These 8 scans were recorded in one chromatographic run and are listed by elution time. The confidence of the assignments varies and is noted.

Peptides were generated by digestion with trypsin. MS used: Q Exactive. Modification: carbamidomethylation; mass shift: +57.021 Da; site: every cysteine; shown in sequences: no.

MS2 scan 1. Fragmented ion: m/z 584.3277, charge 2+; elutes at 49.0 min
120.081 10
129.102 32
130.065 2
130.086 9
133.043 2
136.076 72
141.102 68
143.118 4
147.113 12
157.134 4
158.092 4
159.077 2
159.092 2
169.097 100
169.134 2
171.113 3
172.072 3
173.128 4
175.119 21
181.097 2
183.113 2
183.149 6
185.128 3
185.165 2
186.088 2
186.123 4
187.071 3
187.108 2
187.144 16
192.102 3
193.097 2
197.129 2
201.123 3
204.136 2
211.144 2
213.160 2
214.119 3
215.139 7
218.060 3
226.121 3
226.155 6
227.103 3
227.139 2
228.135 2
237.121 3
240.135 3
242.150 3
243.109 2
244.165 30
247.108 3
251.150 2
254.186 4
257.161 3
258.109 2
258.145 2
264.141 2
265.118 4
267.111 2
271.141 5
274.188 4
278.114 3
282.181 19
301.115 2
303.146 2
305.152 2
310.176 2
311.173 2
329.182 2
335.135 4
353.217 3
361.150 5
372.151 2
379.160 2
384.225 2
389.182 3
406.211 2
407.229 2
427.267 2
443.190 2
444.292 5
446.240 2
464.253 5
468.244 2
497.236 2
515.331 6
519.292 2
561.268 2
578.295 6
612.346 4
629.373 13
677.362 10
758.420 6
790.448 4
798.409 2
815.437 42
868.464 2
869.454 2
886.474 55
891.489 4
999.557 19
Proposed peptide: [Delta:H(2)C(2)]-AAIAGENAGLVR [probable]
Marked peaks:
141.102: a2
143.118: int. GL-CO
157.134: int. AI-CO
158.092: y1-NH3
159.077: int. GE-CO
169.097: b2
171.113: int. GL
175.119: y1
185.128: int. AI
185.165: int. LV-CO
186.088: int. NA
187.071: int. GE
213.160: int. LV
242.150: int. IAG
243.109: int. NAG
254.186: a3
257.161: y2-NH3
258.109: int. AGE
274.188: y2
282.181: b3
301.115: int. GEN
353.217: b4
372.151: int. AGEN
427.267: y4-NH3
444.292: y4
515.331: y5
612.346: y6-NH3
629.373: y6
758.420: y7
798.409: y8-NH3
815.437: y8
868.464: y9-H2O
869.454: y9-NH3
886.474: y9
999.557: y10

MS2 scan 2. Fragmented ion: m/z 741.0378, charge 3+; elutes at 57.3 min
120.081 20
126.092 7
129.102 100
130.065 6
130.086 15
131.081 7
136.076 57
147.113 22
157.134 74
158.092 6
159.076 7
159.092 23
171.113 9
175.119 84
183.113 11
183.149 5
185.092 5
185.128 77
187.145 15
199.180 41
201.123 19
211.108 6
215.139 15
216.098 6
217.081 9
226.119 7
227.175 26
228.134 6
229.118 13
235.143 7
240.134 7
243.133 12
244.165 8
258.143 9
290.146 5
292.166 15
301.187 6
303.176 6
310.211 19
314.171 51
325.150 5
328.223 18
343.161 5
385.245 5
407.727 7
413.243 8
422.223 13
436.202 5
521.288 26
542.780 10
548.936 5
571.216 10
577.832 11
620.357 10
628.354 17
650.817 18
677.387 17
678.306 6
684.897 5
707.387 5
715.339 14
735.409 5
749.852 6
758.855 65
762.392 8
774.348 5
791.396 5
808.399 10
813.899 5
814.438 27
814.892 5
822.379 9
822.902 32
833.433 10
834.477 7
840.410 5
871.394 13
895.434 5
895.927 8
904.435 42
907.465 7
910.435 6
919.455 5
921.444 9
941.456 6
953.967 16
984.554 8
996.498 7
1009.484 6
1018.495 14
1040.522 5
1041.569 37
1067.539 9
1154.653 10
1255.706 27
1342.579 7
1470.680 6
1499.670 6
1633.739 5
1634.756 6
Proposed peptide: ALEVYKSESEAYASFRVDR at M+1 [secure]
Marked peaks:
120.081: immonium F
131.081: int. AS-CO
136.076: immonium Y
157.134: a2
158.092: y1-NH3
159.076: int. AS
175.119: y1
185.128: b2
201.123: int. EV-CO
211.108: int. EV-H2O
215.139: int. LE-CO
217.081: int. SE
229.118: int. EV
243.133: int. LE
290.146: y2
292.166: int. YK
314.171: b3
385.245: a4
413.243: b4
542.780: y9++
650.817: y11++
715.339: y12++
749.852: y13-H2O++
758.855: y13++
762.392: y6-NH3
813.899: y14-H2O++
822.902: y14++
833.433: y7-NH3
895.434: y15-H2O++
895.927: y15-NH3++
904.435: y15++
953.967: y16++
996.498: y8-NH3
1009.484: y17-H2O++
1018.495: y17++
1499.670: y13-NH3

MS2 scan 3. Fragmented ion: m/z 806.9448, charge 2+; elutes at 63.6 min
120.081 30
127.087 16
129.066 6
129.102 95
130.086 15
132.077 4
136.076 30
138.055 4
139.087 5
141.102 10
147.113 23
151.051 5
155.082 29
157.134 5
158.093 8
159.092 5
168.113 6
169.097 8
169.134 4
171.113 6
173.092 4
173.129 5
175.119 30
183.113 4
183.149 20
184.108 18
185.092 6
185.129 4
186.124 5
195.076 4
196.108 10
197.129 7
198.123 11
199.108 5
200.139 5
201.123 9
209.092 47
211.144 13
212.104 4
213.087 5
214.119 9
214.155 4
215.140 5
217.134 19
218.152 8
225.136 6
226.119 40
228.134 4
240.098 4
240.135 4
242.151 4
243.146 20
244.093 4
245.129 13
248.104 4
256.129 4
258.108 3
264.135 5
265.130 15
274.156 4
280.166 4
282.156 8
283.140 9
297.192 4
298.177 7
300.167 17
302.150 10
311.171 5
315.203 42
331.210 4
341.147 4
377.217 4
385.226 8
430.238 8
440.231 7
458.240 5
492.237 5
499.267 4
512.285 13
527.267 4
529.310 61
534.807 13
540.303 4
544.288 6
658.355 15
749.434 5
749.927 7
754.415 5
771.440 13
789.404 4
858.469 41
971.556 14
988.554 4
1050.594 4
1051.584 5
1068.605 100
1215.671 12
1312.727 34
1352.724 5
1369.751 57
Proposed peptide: NKGPFPLSIEPTGVR at M+1 [secure]
Marked peaks:
120.081: immonium F
127.087: int. GP-CO
155.082: int. GP
158.093: y1-NH3
171.113: int. PT-CO
173.129: int. LS-CO
175.119: y1
183.113: int. LS-H2O
183.149: int. PL-CO
186.124: int. KG
199.108: int. PT
201.123: int. LS
211.144: int. PL
217.134: int. PF-CO
225.136: b2-H2O
226.119: b2-NH3
243.146: b2
245.129: int. PF
256.129: int. PTG
280.166: int. PLS-H2O
282.156: b3-H2O
283.140: b3-NH3
298.177: int. PLS
300.167: b3
302.150: int. GPF
331.210: y3
377.217: y7-H2O++
512.285: y5-NH3
527.267: b5-NH3
529.310: y5
534.807: y10++
540.303: int. PLSIE
544.288: b5
658.355: y6
771.440: y7
858.469: y8
971.556: y9
1050.594: y10-H2O
1051.584: y10-NH3
1068.605: y10
1215.671: y11
1312.727: y12
1352.724: y13-NH3
1369.751: y13

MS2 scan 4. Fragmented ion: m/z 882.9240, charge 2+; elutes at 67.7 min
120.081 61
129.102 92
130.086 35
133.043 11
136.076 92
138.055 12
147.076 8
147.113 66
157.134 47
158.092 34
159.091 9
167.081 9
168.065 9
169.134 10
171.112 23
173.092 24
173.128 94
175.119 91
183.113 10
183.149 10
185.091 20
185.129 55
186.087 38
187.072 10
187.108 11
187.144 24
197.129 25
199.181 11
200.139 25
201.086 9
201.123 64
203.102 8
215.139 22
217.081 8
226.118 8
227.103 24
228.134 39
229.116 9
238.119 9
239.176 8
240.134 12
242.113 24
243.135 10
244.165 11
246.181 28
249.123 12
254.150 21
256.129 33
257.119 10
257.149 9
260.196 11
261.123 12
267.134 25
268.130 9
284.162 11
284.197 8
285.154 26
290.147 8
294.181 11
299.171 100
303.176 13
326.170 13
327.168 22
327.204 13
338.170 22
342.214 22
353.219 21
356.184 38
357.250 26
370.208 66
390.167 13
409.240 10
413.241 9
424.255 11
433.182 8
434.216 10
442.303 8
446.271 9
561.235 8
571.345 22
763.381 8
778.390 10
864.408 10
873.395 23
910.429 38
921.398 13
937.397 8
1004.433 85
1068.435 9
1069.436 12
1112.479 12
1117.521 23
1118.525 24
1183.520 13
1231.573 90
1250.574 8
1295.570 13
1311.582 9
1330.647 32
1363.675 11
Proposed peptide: ALNAVNIM[Oxidation]MNNQMQR at M+1 [favoured]; else ALNAVNIMM[Oxidation]NNQMQR at M+1 [outside chance]
Marked peaks (best match):
157.134: a2
158.092: y1-NH3
175.119: y1
185.129: b2
285.154: int. NAV
299.171: b3
303.176: y2
327.204: int. VNI
342.214: a4
370.208: b4
434.216: y3
921.398: y7
1068.435: y8
1069.436: y8 M+1
1117.521: y9-CH4SO
1118.525: y9-CH4SO M+1
1231.573: y10-CH4SO
1295.570: y10
1330.647: b12

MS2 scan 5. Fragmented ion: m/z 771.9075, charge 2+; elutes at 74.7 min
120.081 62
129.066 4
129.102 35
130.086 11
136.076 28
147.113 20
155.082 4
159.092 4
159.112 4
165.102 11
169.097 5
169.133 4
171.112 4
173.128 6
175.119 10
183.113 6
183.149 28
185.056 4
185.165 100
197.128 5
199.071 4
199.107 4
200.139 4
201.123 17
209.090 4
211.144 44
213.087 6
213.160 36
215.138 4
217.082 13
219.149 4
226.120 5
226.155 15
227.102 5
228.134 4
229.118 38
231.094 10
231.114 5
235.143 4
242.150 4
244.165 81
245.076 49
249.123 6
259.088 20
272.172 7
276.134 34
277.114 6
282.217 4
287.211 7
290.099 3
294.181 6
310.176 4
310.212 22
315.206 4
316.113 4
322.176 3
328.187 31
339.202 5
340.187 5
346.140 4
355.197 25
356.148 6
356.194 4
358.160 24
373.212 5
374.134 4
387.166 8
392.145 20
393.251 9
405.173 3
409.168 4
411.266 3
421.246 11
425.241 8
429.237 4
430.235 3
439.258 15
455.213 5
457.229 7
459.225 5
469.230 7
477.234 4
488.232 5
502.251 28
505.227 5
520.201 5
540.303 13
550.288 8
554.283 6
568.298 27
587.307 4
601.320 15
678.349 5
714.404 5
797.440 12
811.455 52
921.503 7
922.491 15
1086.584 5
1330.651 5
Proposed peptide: unknown

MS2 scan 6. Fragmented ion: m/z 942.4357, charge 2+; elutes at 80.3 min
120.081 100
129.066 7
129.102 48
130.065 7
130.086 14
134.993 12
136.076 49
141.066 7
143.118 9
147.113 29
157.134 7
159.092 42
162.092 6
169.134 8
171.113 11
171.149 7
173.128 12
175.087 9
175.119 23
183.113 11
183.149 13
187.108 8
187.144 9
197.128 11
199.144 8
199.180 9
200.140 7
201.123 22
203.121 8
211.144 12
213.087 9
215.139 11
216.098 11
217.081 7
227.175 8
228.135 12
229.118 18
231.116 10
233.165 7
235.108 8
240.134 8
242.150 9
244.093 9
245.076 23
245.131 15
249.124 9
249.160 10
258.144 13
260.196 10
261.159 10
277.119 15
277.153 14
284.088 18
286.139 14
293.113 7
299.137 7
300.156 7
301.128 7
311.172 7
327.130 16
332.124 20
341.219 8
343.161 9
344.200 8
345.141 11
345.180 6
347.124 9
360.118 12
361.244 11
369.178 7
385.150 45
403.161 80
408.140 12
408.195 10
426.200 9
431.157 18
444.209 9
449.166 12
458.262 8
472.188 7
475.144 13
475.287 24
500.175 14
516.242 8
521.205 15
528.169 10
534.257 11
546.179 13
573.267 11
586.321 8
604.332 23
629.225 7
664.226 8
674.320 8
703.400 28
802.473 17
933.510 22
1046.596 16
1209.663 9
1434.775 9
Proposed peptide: ADD[Dehydrated]FDEYLMVVENTIK [uncertain]; else AD[Dehydrated]DFDEYLMVVENTIK [uncertain]; else ADDFD[Dehydrated]EYLMVVENTIK [outside chance]
Marked peaks (best match):
120.081: immonium F
129.102: y1-H2O
130.086: y1-NH3
136.076: immonium Y
147.113: y1
260.196: y2
284.088: b3
327.130: int. ENT-H2O
343.161: int. VEN
344.200: int. LMV
345.141: int. ENT
360.118: int. DD[Dehydrated]F
361.244: y3
403.161: a4
408.140: int. DEY
408.195: int. YLM
431.157: b4
444.209: int. VENT
458.262: y4-NH3
475.144: int. DD[Dehydrated]FD
475.287: y4
528.169: b5-H2O
546.179: b5
586.321: y5-H2O
604.332: y5
703.400: y6
802.473: y7
933.510: y8
1046.596: y9
1209.663: y10

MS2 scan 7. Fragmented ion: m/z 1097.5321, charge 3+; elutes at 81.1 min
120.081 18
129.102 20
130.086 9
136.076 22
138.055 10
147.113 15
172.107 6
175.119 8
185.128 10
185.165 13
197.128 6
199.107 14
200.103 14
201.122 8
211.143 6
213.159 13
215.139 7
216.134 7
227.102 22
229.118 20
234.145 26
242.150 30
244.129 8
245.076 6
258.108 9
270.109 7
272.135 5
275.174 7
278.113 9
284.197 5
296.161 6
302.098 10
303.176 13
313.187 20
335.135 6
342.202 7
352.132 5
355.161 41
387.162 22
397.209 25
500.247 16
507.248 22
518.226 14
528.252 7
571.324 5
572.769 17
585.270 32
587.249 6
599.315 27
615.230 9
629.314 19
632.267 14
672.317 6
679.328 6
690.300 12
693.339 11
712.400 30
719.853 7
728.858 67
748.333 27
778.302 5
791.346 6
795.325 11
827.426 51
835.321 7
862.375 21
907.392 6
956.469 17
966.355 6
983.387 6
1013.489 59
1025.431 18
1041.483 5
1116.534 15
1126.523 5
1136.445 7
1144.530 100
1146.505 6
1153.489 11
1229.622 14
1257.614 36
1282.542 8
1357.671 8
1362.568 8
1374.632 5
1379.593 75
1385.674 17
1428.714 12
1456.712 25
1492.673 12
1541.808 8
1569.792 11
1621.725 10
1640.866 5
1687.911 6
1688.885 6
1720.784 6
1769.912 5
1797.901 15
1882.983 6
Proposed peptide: RDDIVLDEGMLQALVELPEQYNYGMYSK at M+1 [secure]
Marked peaks:
129.102: y1-H2O
130.086: y1-NH3
136.076: immonium Y
147.113: y1
172.107: int. QA-CO
185.128: int. AL
185.165: int. IV-CO
199.107: y3++
200.103: int. QA
201.122: int. DI-CO
211.143: int. LP
213.159: int. IV
216.134: y2-H2O
227.102: int. PE
229.118: int. DI
234.145: y2
242.150: int. LQ
245.076: int. DE
258.108: int. EQ
272.135: b2
278.113: int. YN
284.197: int. ALV
302.098: int. DEG
313.187: int. LQA
335.135: int. NYG
342.202: int. LVE
352.132: int. YGM
355.161: int. PEQ
387.162: b3
397.209: y3
500.247: b4
507.248: b9++
518.226: int. PEQY
528.252: y4
571.324: a5
572.769: b10++
585.270: y5
599.315: b5
629.314: b11++
632.267: int. PEQYN
690.300: y11++
693.339: b12++
712.400: b6
719.853: b13-H2O++
728.858: b13++
748.333: y6
795.325: int. PEQYNY
827.426: b7
862.375: y7
956.469: b8
1013.489: b9
1025.431: y8
1116.534: a10
1126.523: b10-H2O
1144.530: b10
1153.489: y9
1229.622: a11
1257.614: b11
1282.542: y10
1357.671: a12
1362.568: y11-NH3
1379.593: y11
1385.674: b12
1428.714: a13
1456.712: b13
1492.673: y12
1541.808: a14
1569.792: b14
1621.725: y13
1720.784: y14
1769.912: a16
1797.901: b16

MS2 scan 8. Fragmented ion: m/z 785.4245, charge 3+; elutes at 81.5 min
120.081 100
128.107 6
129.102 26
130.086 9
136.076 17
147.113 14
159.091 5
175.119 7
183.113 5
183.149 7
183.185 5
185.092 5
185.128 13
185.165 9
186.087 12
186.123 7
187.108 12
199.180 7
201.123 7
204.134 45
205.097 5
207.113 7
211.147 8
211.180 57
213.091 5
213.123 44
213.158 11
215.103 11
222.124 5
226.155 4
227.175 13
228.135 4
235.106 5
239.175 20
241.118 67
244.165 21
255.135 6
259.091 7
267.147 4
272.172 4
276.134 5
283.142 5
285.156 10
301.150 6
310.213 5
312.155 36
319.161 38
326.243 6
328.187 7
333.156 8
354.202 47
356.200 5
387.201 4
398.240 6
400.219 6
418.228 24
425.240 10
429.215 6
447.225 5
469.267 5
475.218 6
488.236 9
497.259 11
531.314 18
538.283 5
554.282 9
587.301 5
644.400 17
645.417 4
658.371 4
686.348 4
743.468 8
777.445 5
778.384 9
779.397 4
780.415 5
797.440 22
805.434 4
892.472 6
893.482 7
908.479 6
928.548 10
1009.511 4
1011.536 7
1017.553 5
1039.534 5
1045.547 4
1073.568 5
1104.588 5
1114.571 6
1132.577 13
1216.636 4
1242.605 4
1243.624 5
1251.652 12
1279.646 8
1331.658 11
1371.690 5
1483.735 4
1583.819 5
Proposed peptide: [Delta:H(2)C(2)]-VDAYFRPGLSFFGQVLLVDGK [probable]
Marked peaks:
120.081: immonium F
129.102: y1-H2O
130.086: y1-NH3
136.076: immonium Y
147.113: y1
183.113: int. LS-H2O
185.165: int. VL-CO
186.087: int. GQ
186.123: y2-H2O
187.108: y2-NH3
199.180: int. LL-CO
201.123: int. LS
204.134: y2
205.097: int. FG
207.113: int. AY-CO
213.123: a2
213.158: int. VL
215.103: int. VD
227.175: int. LL
228.135: int. QV
235.106: int. AY
241.118: b2
285.156: int. GQV
301.150: y3-H2O
312.155: b3
319.161: y3
326.243: int. VLL
328.187: int. LVD
333.156: int. FGQ
398.240: int. GQVL
400.219: y4-H2O
418.228: y4
429.215: b7-H2O++
447.225: a4
475.218: b4
531.314: y5
644.400: y6
743.468: y7
778.384: b6
928.548: y9
1017.553: a9
1045.547: b9
1104.588: a10
1114.571: b10-H2O
1132.577: b10
1251.652: a11
1279.646: b11
1483.735: b13